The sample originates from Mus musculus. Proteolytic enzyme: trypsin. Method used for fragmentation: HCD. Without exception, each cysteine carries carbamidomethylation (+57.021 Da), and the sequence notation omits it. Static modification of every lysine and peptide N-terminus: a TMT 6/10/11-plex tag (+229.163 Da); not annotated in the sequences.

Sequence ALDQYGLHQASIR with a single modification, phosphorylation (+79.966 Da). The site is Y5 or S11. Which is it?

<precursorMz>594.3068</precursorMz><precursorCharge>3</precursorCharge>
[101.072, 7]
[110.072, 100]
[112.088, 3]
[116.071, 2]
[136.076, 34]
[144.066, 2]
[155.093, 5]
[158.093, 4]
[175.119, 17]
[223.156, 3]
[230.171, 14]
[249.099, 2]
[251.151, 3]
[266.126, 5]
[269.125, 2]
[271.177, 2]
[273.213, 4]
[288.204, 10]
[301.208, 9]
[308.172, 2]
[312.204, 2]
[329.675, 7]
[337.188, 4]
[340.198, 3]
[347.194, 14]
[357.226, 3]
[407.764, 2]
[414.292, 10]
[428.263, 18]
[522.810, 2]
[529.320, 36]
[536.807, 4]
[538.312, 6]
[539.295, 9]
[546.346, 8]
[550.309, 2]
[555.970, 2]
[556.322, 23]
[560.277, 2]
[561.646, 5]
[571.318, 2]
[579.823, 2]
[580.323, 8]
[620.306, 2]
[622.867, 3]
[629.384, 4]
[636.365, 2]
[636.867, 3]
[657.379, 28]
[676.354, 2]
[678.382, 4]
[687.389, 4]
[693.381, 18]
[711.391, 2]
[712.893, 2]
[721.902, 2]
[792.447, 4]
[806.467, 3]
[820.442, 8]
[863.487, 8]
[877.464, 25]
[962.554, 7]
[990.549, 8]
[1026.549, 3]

Site assignment: S11 (ALDQYGLHQAS(ph)IR). Localization to S11 is in line with b5 at 820.442, b6 at 877.464 and b7 at 990.549; localization to Y5 is not.

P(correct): 99%
Ions assigned: 101.07 [imm Q] | 110.07 [imm H] | 112.09 [imm R-NH3] | 136.08 [imm Y] | 158.09 [y1-NH3] | 175.12 [y1] | 223.16 [internal LH-CO] | 230.17 [cleaved tag] | 251.15 [internal LH] | 266.13 [internal HQ] | 271.18 [y2-NH3] | 273.21 [a1] | 288.20 [y2] | 301.21 [b1] | 308.17 [internal GLH] | 347.19 [y6-H3PO4++] | 357.23 [y3-H3PO4] | 414.29 [b2] | 428.26 [y4-H3PO4] | 529.32 [b3] | 556.32 [y5-H3PO4] | 561.65 [p-H3PO4+++] | 629.38 [a4] | 657.38 [b4] | 693.38 [y6-H3PO4] | 792.45 [a5] | 806.47 [y7-H3PO4] | 820.44 [b5] | 863.49 [y8-H3PO4] | 877.46 [b6] | 962.55 [a7] | 990.55 [b7] | 1026.55 [y9-H3PO4]